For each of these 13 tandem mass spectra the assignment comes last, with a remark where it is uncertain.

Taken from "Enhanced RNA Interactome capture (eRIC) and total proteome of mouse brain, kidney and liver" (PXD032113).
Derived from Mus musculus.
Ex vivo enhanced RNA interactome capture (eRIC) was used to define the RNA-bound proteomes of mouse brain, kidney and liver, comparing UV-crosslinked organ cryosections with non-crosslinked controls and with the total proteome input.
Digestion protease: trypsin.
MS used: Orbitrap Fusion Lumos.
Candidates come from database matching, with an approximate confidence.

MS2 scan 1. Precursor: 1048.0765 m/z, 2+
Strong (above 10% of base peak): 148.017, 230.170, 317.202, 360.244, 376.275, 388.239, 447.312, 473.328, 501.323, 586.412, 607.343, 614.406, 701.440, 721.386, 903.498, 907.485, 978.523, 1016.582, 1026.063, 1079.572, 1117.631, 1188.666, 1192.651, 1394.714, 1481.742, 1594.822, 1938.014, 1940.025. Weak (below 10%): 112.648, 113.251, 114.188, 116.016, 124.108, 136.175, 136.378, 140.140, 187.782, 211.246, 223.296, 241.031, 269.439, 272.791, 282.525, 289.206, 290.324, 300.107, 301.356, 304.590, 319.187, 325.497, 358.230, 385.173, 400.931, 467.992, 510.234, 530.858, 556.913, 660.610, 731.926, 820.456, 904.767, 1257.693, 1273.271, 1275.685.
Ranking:
1. (tmt)-SALLSSDITASVNC(cam)AK(tmt) 0.99
Elemental formula: C83[13C]8H157N21[15N]2O30S; Precursor neutral mass: 2094.138 Da; Order not shown by the fragments: S6-D7
Peak identities:
- tag ion, 230.17
- a1, 289.21
- b1, 317.20
- a2, 360.24
- y1, 376.28
- b2, 388.24
- y2, 447.31
- a3, 473.33
- b3, 501.32
- a4, 586.41
- y3, 607.34
- b4, 614.41
- b5, 701.44
- y4, 721.39
- y5, 820.46
- b7, 903.50
- y6, 907.49
- y7, 978.52
- b8, 1016.58
- y8, 1079.57
- b9, 1117.63
- b10, 1188.67
- y9, 1192.65
- b11-H2O, 1257.69
- y11, 1394.71
- y12, 1481.74
- y13, 1594.82

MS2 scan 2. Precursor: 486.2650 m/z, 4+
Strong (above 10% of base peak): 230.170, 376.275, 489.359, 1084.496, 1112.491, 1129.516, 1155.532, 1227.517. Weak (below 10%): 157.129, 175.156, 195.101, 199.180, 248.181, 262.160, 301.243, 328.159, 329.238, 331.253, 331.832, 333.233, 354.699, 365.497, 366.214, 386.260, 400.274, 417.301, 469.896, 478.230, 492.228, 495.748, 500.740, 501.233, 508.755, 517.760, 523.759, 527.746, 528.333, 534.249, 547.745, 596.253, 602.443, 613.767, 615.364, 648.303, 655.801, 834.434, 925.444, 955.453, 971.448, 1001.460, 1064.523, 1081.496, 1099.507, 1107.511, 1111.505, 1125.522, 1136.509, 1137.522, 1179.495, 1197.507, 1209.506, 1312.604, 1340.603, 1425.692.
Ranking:
1. (tmt)-VAQSLC(cam)GEDLIIK(tmt) and a calcium ion in place of two protons (+37.947 Da), position not fixed by the fragments 0.90
Precursor neutral mass: 1941.031 Da
Peak identities:
- tag ion, 230.17
- a1, 301.24
- b1, 329.24
- y1, 376.28
- b2, 400.27
- y2, 489.36
- b3, 528.33
- y3, 602.44
- b4, 615.36
- a8, 1084.50
- b8, 1112.49
- b9-H2O, 1209.51
- b9, 1227.52
- a10, 1312.60
- b10, 1340.60

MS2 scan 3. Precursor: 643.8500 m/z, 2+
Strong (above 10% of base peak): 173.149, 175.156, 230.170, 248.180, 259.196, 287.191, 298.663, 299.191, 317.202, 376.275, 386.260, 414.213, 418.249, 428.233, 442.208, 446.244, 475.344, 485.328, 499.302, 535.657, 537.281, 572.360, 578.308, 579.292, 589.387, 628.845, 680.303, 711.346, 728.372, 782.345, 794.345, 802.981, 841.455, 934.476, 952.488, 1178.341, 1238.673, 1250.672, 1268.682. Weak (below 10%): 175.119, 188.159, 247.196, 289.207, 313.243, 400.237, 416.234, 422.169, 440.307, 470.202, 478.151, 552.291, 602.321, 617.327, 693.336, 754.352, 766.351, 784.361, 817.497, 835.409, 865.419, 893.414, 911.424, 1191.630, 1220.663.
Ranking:
1. (tmt)-SEIDNVK(tmt) + an aluminium ion in place of three protons (+23.958 Da) (site open) 0.90
Precursor neutral mass: 1285.685 Da
Peak identities:
- tag ion, 230.17
- a1, 289.21
- b1, 317.20
- y1, 376.28
- a2, 418.25
- b2-H2O, 428.23
- b2, 446.24
- y2, 475.34
- y3-NH3, 572.36
- y3, 589.39
- b4-H2O, 680.30
- y4-NH3, 711.35
- y4, 728.37
- b5-H2O, 794.35
- y5, 841.46
- b6-H2O, 893.41
- b6, 911.42
- y6-H2O, 952.49

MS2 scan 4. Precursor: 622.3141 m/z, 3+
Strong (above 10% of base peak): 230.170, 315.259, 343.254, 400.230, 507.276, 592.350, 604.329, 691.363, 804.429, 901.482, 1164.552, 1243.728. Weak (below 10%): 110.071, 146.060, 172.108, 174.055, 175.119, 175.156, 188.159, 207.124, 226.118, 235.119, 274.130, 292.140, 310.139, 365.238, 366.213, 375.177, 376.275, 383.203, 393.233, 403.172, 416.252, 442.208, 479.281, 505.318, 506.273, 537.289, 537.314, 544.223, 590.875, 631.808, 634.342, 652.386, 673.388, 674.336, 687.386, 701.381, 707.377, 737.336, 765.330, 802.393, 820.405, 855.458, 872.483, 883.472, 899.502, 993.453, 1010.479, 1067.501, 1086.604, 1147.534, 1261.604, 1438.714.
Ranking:
1. (tmt)-YGGPPPGW(kyn)EGPHPQR 0.90
Elemental formula: C82[13C]4H122N23[15N]O23; Precursor neutral mass: 1863.920 Da; Order not shown by the fragments: P13-Q14
Peak identities:
- Imm-H, 110.07
- y1, 175.12
- int. PH-CO, 207.12
- int. PQ, 226.12
- tag ion, 230.17
- int. PH, 235.12
- int. GPH, 292.14
- a1, 365.24
- y3-NH3, 383.20
- b1, 393.23
- y3, 400.23
- int. PPGW(kyn), 442.21
- a3, 479.28
- b3, 507.28
- y4, 537.29
- b4, 604.33
- y5, 634.34
- a5, 673.39
- y6-NH3, 674.34
- y6, 691.36
- b5, 701.38
- y7-H2O, 802.39
- y7, 820.41
- b7, 855.46
- y8-NH3, 993.45
- y8, 1010.48
- y9, 1067.50
- y10-NH3, 1147.53
- y10, 1164.55
- y11, 1261.60

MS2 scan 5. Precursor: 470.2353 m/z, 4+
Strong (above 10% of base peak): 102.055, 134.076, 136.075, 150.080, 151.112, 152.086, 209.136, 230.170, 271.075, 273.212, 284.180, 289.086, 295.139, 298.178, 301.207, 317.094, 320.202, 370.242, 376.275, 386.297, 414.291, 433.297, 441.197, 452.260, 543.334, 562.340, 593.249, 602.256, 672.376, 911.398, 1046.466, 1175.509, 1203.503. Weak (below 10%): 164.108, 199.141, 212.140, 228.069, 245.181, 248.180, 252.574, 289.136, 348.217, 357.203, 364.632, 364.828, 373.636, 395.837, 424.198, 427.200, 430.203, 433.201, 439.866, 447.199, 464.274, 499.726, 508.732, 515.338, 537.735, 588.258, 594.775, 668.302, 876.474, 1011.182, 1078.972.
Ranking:
1. (tmt)-ALEESNYELEGK(tmt) + a calcium ion in place of two protons (+37.947 Da) (site open) 0.90
Precursor neutral mass: 1876.912 Da
Peak identities:
- Imm-E, 102.06
- Imm-Y, 136.08
- tag ion, 230.17
- a1, 273.21
- b1, 301.21
- y1, 376.28
- a2, 386.30
- b2, 414.29
- y2, 433.30
- a3, 515.34
- b3, 543.33
- y3, 562.34
- y9++, 668.30
- b6, 911.40
- a8, 1175.51
- b8, 1203.50

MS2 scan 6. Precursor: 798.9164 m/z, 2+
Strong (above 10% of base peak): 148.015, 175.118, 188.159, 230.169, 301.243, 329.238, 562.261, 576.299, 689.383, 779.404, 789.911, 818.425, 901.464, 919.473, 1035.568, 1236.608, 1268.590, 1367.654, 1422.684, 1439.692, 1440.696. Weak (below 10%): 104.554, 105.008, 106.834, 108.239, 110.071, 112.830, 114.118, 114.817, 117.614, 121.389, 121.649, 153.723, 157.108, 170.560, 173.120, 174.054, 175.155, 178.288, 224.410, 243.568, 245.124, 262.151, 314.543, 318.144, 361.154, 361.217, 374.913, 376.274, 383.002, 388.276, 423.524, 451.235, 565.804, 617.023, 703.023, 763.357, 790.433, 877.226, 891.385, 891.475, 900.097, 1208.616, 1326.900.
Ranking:
1. (tmt)-VSC(cam)LETVW(diox)VSR 0.90
Elemental formula: C66[13C]4H114N17[15N]O22S; Precursor neutral mass: 1595.818 Da; Order not shown by the fragments: S2-C3, V7-W8
Peak identities:
- y1-H2O, 157.11
- y1, 175.12
- tag ion, 230.17
- y2-NH3, 245.12
- y2, 262.15
- a1, 301.24
- b1, 329.24
- int. SC(cam)L, 361.15
- y3, 361.22
- a2, 388.28
- y4-NH3, 562.26
- b3, 576.30
- b4, 689.38
- y6, 779.40
- p-H2O++, 789.91
- a5, 790.43
- b5, 818.43
- a6, 891.48
- b6-H2O, 901.46
- b6, 919.47
- a8, 1208.62
- b8, 1236.61
- y10, 1268.59

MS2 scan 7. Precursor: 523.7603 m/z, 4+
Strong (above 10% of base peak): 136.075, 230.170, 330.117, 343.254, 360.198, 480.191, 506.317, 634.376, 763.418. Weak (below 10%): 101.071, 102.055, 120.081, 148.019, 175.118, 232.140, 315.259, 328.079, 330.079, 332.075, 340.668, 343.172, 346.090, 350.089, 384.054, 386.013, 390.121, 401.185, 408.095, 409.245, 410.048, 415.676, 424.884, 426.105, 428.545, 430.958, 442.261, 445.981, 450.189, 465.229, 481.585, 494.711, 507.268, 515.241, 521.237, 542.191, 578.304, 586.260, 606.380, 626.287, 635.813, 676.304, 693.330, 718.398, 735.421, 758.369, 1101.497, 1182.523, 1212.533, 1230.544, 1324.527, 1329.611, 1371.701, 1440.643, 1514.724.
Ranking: not identified
Precursor neutral mass: 2091.012 Da

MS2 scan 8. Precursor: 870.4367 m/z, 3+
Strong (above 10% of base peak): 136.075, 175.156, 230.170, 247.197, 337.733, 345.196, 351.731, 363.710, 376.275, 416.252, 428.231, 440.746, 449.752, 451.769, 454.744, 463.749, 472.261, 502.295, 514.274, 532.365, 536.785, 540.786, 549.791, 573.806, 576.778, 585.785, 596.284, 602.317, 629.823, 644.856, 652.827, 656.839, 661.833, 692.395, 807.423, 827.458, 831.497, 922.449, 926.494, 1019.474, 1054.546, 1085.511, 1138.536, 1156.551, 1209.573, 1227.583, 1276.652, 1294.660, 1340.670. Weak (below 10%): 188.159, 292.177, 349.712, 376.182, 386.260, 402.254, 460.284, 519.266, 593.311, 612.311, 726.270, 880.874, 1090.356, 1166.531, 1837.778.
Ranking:
1. (tmt)-DK(tmt)EAEDGIIAYDDC(cam)GVK(tmt) + an aluminium ion in place of three protons (+23.958 Da) (site open) 0.90
Precursor neutral mass: 2608.288 Da
Peak identities:
- Imm-Y, 136.08
- tag ion, 230.17
- b1, 345.20
- b2++, 351.73
- y1, 376.28
- b3++, 428.23
- b4-H2O++, 454.74
- b4++, 463.75
- b5-H2O++, 519.27
- y3, 532.37
- b6-H2O++, 576.78
- b6++, 585.79
- b8-H2O++, 661.83
- y4, 692.40
- y5, 807.42
- a3, 827.46
- y6, 922.45
- b4, 926.49
- y7, 1085.51
- y8-H2O, 1138.54
- y8, 1156.55
- b7-H2O, 1209.57
- b7, 1227.58
- b8, 1340.67

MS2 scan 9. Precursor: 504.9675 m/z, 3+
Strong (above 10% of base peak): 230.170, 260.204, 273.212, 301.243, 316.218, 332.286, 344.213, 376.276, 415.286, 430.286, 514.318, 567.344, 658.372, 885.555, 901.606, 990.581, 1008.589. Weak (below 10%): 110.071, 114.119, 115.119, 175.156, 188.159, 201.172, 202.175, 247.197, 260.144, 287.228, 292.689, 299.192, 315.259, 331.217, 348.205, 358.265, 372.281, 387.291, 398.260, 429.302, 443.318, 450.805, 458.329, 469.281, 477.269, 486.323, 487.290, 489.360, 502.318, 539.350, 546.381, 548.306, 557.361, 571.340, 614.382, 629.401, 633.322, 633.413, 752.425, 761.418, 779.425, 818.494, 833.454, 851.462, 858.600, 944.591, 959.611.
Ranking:
1. (tmt)-TVHQGQSGLK(tmt) 0.90
Elemental formula: C60[13C]8H115N17[15N]2O19; Precursor neutral mass: 1511.881 Da; Order not shown by the fragments: none
Peak identities:
- Imm-H, 110.07
- tag ion, 230.17
- b1, 331.22
- b4++, 348.21
- y1-H2O, 358.27
- y1, 376.28
- b2, 430.29
- y2, 489.36
- a3, 539.35
- y3, 546.38
- b3, 567.34
- y4, 633.41
- b5, 752.43
- y6, 818.49

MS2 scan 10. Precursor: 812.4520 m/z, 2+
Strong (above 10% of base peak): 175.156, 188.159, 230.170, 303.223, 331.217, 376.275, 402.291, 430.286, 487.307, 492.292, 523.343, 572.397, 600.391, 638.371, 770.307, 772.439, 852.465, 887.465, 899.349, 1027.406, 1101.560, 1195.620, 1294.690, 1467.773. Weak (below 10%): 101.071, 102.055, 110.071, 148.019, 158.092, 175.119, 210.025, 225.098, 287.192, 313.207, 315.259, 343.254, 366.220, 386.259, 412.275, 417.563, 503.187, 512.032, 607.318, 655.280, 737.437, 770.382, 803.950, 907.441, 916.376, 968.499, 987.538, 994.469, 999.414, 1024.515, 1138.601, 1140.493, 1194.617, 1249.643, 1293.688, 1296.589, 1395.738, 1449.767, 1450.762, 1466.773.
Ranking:
1. (tmt)-TVGIGDDVDFK(tmt) 0.99
Elemental formula: C67[13C]8H120N14[15N]2O23; Precursor neutral mass: 1622.889 Da; Order not shown by the fragments: G5-D6
Peak identities:
- tag ion, 230.17
- a1, 303.22
- b1, 331.22
- y1, 376.28
- a2, 402.29
- b2-H2O, 412.28
- b2, 430.29
- b3, 487.31
- y2, 523.34
- a4, 572.40
- b4, 600.39
- y3, 638.37
- y4, 737.44
- b6, 772.44
- y5, 852.47
- b7, 887.47
- y7, 1024.52
- b9, 1101.56
- y9, 1194.62
- y10, 1293.69

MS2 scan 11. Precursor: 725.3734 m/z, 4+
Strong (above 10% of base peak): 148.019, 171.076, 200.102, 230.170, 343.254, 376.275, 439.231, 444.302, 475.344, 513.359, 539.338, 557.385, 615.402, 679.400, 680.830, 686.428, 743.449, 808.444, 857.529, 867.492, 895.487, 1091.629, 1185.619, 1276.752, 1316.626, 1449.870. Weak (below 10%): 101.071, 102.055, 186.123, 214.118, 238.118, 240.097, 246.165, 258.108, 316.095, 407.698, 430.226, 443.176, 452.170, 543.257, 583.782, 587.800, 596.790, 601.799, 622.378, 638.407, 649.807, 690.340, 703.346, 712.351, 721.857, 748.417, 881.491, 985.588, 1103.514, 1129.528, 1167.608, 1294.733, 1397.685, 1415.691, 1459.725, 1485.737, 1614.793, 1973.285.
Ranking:
1. (tmt)-ITLEGPTEDVNVAQEQIEGM(ox)VK(tmt) + an aluminium ion in place of three protons (+23.958 Da) (site open) 0.90
Precursor neutral mass: 2897.464 Da
Peak identities:
- Imm-Q, 101.07
- Imm-E, 102.06
- tag ion, 230.17
- b1, 343.25
- y1, 376.28
- int. PTED, 443.18
- b2, 444.30
- int. VAQE(al), 452.17
- y2, 475.34
- b3, 557.39
- y8++, 601.80
- y4-CH4SO, 615.40
- y3, 622.38
- y4, 679.40
- b4, 686.43
- b5, 743.45
- y5, 808.44
- y6-CH4SO, 857.53
- y7-CH4SO, 985.59
- b9-H2O, 1167.61
- b9, 1185.62
- y12, 1614.79

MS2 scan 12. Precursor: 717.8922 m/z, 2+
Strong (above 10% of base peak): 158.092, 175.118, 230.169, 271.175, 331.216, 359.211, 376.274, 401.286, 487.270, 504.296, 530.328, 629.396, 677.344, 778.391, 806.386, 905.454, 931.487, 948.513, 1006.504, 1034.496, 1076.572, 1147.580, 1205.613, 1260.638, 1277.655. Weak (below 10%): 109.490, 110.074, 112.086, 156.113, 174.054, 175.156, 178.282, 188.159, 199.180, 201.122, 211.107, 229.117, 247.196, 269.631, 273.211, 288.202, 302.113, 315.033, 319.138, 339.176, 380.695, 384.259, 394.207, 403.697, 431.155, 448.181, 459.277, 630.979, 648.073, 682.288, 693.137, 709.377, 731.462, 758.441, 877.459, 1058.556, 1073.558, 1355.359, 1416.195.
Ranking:
1. (tmt)-EQW(kyn)EVELLR 0.90
Elemental formula: C61[13C]4H104N15[15N]O20; Precursor neutral mass: 1433.770 Da; Order not shown by the fragments: none
Peak identities:
- Imm-R-NH3, 112.09
- y1-NH3, 158.09
- y1, 175.12
- int. EV-CO, 201.12
- int. EV-H2O, 211.11
- int. EV, 229.12
- tag ion, 230.17
- y2-NH3, 271.18
- y2, 288.20
- int. QW(kyn), 319.14
- a1, 331.22
- b1, 359.21
- y3-NH3, 384.26
- y3, 401.29
- int. QW(kyn)E, 448.18
- a2, 459.28
- b2, 487.27
- y4, 530.33
- y5, 629.40
- b3, 677.34
- p-NH3++, 709.38
- y6, 758.44
- a4, 778.39
- b4, 806.39
- a5, 877.46
- b5, 905.45
- y7-NH3, 931.49
- y7, 948.51
- a6, 1006.50
- b6, 1034.50
- y8-H2O, 1058.56
- y8, 1076.57
- b7, 1147.58

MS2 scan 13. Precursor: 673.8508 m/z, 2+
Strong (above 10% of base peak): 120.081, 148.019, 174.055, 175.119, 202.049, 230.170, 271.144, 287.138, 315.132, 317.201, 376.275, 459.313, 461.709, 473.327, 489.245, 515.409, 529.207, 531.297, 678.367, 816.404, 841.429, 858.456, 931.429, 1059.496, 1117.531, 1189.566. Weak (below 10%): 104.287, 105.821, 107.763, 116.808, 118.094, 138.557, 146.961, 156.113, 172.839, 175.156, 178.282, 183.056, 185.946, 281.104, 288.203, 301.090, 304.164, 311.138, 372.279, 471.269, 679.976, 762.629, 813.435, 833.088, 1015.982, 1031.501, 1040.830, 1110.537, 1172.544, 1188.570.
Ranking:
1. (tmt)-SVDFYW(diox)LR 0.90
Elemental formula: C61[13C]4H92N13[15N]O17; Precursor neutral mass: 1345.687 Da; Order not shown by the fragments: none
Peak identities:
- Imm-F, 120.08
- y1, 175.12
- tag ion, 230.17
- y2, 288.20
- int. FY, 311.14
- b1, 317.20
- y3-NH3, 489.25
- int. FYW(diox), 529.21
- b3, 531.30
- b4, 678.37
- a5, 813.44
- y5, 816.40
- b5, 841.43
- y6, 931.43
- a6, 1031.50
- b6, 1059.50